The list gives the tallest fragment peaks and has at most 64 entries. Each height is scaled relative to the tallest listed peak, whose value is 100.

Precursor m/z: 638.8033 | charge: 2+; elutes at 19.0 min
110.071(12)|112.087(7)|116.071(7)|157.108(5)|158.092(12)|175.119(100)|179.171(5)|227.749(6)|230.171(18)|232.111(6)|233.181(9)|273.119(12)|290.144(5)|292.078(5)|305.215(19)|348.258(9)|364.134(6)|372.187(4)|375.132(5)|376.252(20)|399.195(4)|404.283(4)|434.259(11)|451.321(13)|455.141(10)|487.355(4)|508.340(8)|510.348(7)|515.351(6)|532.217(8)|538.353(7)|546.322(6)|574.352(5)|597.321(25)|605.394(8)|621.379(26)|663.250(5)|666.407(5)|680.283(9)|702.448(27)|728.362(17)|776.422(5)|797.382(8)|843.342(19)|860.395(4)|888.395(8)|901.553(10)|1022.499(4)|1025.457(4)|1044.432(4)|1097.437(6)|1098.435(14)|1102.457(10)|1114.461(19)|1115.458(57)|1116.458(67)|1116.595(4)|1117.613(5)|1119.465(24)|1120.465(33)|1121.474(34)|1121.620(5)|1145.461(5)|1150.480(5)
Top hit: [TMTpro]-EYMC[Carbamidomethyl]VDR
Confidence in the match: very strong
Close rivals: none found
Formula: C47[13C]7H86N12[15N]2O17S2
Mass error: +0.6 ppm
Cleavages seen: 6 of 6
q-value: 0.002
Taxon: Homo sapiens
Residues the ladder does not order: none
Fragment matches: 112.087 is imm. R-NH3 | 157.108 is y1-H2O | 158.092 is y1-NH3 | 175.119 is y1 | 273.119 is y2-NH3 | 290.144 is y2 | 305.215 is intact tag | 372.187 is y3-NH3 | 375.132 is internal C[Carbamidomethyl]VD | 434.259 is b1 | 455.141 is internal YMC[Carbamidomethyl] | 532.217 is y4-NH3 | 597.321 is b2 | 663.250 is y5-NH3 | 680.283 is y5 | 728.362 is b3 | 843.342 is y6 | 860.395 is a4 | 888.395 is b4

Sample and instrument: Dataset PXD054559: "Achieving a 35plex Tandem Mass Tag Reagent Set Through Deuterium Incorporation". Organism(s): Homo sapiens. Sample conditions: material: cells. Enzyme used for proteolysis: trypsin. The peptide ions were fragmented by HCD.